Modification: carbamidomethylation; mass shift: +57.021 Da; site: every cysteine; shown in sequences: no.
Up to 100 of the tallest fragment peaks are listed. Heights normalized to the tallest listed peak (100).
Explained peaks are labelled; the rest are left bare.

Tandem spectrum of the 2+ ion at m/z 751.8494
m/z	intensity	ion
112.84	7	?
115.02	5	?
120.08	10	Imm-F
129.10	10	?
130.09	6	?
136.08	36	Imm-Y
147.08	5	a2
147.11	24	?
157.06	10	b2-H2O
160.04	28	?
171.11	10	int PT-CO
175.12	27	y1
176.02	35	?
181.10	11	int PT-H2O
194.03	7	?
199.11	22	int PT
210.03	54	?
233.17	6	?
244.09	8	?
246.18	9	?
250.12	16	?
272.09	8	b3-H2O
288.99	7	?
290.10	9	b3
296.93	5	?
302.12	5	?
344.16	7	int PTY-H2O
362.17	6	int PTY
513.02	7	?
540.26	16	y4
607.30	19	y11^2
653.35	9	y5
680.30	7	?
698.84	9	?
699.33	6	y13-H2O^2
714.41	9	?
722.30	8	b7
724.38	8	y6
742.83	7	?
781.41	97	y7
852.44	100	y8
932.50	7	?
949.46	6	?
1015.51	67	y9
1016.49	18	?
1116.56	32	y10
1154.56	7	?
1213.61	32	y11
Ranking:
#1 SSDPTYAGALSFMR, probability 99%
Mods: none; Chemical formula: C65H99N17O22S; Theoretical neutral mass: 1501.6871 Da; Precursor error: -1.9 ppm; Cleavages seen: 9 of 13; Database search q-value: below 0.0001; Measured neutral mass: 1501.684 Da

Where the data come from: Proteolytic enzyme: trypsin. The peptides were measured on Q Exactive.